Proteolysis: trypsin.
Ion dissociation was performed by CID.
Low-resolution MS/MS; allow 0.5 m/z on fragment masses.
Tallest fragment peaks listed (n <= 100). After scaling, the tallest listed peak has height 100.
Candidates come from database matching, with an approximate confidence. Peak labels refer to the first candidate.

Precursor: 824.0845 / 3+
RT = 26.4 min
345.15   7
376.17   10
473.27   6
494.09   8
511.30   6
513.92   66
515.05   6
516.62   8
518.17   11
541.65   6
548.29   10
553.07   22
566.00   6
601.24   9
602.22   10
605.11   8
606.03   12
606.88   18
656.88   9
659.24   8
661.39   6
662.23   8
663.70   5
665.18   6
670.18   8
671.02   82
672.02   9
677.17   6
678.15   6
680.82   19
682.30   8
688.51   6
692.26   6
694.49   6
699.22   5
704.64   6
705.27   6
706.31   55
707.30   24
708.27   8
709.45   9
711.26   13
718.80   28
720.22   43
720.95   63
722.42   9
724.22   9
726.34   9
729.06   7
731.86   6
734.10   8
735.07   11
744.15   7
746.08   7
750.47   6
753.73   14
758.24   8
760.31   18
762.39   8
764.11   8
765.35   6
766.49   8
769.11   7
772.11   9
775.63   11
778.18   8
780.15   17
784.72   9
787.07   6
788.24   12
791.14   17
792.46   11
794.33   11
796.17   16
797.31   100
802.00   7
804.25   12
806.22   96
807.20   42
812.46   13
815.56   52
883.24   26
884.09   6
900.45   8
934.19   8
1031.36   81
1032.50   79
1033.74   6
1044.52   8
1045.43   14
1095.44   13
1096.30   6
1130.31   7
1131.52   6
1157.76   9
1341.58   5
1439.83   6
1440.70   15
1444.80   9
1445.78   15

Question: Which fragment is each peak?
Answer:
y5: 518.17
y6: 605.11
y7: 706.31
y10: 1031.36
y10++: 516.62
y11++: 566.00
y14: 1444.80
y16++: 815.56
b1: 345.15
b7++: 513.92
b10++: 671.02
b11: 1439.83
b11++: 720.22
b12++: 769.11
b14++: 883.24
y8-NH3: 804.25
a2: 473.27
a5: 812.46
b4 or b11-H2O++: 711.26
y7 iso1: 707.30

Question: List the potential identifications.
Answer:
  [TMT6plex]-DRPLEADGQEVPLDTSGSQAR | very high

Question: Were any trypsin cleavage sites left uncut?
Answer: None were missed.

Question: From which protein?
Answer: Calcium/calmodulin-dependent protein kinase kinase 2 (CAMKK2, Q96RR4), residues 71 to 91.

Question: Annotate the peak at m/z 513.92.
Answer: Ion b7++ is the peak at m/z 513.92: the first 7 residues (DRPLEAD), charge 2+.

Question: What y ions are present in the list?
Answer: y5, y6, y7, y10, y11, y14 and y16.